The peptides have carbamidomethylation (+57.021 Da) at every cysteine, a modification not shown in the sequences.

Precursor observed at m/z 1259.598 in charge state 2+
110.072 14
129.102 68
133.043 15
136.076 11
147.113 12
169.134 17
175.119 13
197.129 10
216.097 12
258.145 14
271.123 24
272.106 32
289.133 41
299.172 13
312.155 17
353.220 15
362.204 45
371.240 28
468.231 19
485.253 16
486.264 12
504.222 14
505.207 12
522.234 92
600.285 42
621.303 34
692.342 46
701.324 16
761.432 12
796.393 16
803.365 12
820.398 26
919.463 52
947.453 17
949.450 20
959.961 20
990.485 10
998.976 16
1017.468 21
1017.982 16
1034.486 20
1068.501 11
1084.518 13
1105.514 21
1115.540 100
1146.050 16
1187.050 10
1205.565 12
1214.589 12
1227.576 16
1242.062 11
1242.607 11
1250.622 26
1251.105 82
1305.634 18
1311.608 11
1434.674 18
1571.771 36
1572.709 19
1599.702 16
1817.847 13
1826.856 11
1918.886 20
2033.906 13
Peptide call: CKPVN[+0.9840]TFVHESLADVQAVCSQK (prob. 99%)
Molecular formula: C107H172N30O36S2
Calculated mass: 2517.1992 Da
Matched intensity: 81%
Bond coverage: 16 of 21
Protein match: Ribonuclease pancreatic (RNASE1, P61823)
Location: 66-87
Organism: Bos taurus
Precursor neutral mass: 2517.181 Da
Order not shown by the fragments: C1-K2, P3-V4, F7-V8, S11-L12, S20-Q21
Peak annotations:
| m/z | ion |
|---|---|
| 110.072 | Imm-H |
| 129.102 | y1-H2O |
| 133.043 | a1 |
| 147.113 | y1 |
| 169.134 | int(PV-CO) |
| 197.129 | int(PV) |
| 216.097 | int(SQ) |
| 258.145 | y2-NH3 |
| 271.123 | b2-H2O |
| 272.106 | b2-NH3 |
| 289.133 | b2 |
| 299.172 | int(VQA) |
| 312.155 | int(PVN[+0.9840]) |
| 362.204 | y3 |
| 468.231 | b4-NH3 |
| 485.253 | b4 |
| 504.222 | y4-H2O |
| 505.207 | y4-NH3 |
| 522.234 | y4 |
| 600.285 | b5 |
| 621.303 | y5 |
| 692.342 | y6 |
| 701.324 | b6 |
| 803.365 | y7-NH3 |
| 820.398 | y7 |
| 919.463 | y8 |
| 947.453 | b8 |
| 949.450 | b17++ |
| 959.961 | y17++ |
| 990.485 | b18-NH3++ |
| 998.976 | b18++ |
| 1017.468 | y18++ |
| 1034.486 | y9 |
| 1084.518 | b9 |
| 1105.514 | y10 |
| 1115.540 | y20++ |
| 1250.622 | parent-H2O++ |
| 1251.105 | parent-NH3++ |
| 1305.634 | y12 |
| 1434.674 | y13 |
| 1571.771 | y14 |
| 1817.847 | y16 |
| 1826.856 | b16 |
| 1918.886 | y17 |

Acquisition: Organisms in this study: Escherichia coli and Homo sapiens. Experimental condition: strain: HEK-293; material: cells; method: Q Exactive, data-dependent HCD, unlabeled. Peptides were produced with trypsin as the protease. Peptide fragmentation: HCD.